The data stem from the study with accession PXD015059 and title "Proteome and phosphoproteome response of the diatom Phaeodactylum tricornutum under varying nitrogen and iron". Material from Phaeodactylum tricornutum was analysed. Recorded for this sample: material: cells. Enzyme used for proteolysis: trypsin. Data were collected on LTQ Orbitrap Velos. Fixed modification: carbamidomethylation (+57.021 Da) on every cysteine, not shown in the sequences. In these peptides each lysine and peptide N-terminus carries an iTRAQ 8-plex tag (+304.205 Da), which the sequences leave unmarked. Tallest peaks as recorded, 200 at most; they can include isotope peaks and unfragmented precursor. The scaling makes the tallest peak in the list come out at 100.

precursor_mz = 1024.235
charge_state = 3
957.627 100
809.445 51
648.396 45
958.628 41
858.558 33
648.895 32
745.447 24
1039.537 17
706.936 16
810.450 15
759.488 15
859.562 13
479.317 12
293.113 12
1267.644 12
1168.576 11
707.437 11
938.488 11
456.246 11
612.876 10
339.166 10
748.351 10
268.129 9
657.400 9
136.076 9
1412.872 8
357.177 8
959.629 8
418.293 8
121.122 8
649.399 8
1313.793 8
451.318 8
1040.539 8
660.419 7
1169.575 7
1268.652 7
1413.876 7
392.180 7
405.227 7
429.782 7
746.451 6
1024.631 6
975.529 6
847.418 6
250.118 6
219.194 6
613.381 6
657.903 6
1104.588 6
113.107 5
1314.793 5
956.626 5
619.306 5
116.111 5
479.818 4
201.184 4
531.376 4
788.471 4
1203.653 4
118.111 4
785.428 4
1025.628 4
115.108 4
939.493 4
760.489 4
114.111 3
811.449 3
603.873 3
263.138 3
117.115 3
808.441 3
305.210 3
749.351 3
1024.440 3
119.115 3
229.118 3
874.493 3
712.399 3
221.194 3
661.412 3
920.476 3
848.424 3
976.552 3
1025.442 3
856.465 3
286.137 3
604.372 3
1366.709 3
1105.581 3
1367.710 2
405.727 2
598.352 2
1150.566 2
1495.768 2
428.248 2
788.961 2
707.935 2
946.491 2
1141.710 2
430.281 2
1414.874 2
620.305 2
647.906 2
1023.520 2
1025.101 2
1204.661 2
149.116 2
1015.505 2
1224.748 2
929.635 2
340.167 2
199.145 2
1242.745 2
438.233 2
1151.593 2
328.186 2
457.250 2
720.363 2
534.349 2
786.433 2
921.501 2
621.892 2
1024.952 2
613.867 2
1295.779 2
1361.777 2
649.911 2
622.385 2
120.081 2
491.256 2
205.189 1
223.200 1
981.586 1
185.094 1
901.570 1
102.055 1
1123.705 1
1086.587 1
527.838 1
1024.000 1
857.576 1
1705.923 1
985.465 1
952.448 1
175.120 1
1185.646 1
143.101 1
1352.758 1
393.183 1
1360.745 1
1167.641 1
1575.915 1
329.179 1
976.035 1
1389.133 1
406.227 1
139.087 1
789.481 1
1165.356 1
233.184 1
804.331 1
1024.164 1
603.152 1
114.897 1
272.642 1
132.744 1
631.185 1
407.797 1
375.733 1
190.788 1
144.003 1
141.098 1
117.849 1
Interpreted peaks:
y(1) +K: 451.318
y(2) +M(ox): 598.352
y(3) +N: 712.399
y(4) +P: 809.445
y(4)^2+: 405.227
y(5) +E: 938.488
y(6) +T: 1039.537
y(7) +E: 1168.576
y(8) +V: 1267.644
y(9) +V: 1366.709
y(10) +E: 1495.768
b(1) +I: 418.293
b(2) +I: 531.376
b(3) +E: 660.419
b(4) +V: 759.488
b(5) +V: 858.558
b(6) +V: 957.627
b(8) +PS: 1141.710
b(9) +T: 1242.745
b(10) +A: 1313.793
b(11) +V: 1412.872
b(12) +Y: 1575.915
y(2)-64: 534.349
y(3)-64: 648.396
y(4)-64: 745.447
y(5)-64: 874.493
y(5)-18: 920.476
y(7)-18: 1150.566
y(8)-64: 1203.653
b(8)-18: 1123.705
b(9)-18: 1224.748
b(10)-18: 1295.779
a(6): 929.635
int VV: 199.145
int EV: 229.118
int VY: 263.138
int PST-18: 268.129
int PST: 286.137
int YE: 293.113
int EVV: 328.186
int PSTA: 357.177
int VYE: 392.180
int PSTAV: 456.246
int PSTAVY: 619.306
Imm-E: 102.055
Imm-Y: 136.076
cleaved tag: 305.210
reporter ion: 113.107
reporter ion: 114.111
reporter ion: 115.108
reporter ion: 116.111
reporter ion: 117.115
reporter ion: 118.111
reporter ion: 119.115
reporter ion: 121.122
int VYE isotope: 393.183
y(4)^2+ isotope: 405.727
y(4)^2+ 2nd isotope: 406.227
int PSTAV isotope: 457.250
int PSTAVY isotope: 620.305
y(3)-64 isotope: 649.399
y(4)-64 isotope: 746.451
b(4) isotope: 760.489
y(4) isotope: 810.450
y(4) 2nd isotope: 811.449
b(5) isotope: 859.562
y(5) isotope: 939.493
b(6) isotope: 958.628
b(6) 2nd isotope: 959.629
y(6) isotope: 1040.539
y(7) isotope: 1169.575
y(8)-64 isotope: 1204.661
y(8) isotope: 1268.652
b(10) isotope: 1314.793
y(9) isotope: 1367.710
b(11) isotope: 1413.876
b(11) 2nd isotope: 1414.874
Candidate: IIEVVVPSTAVYEVVETEPNM(ox)K
Chance of being right: 99%
Not ruled out: none
Calculated mass: 3069.6769 Da
Observed mass: 3069.683 Da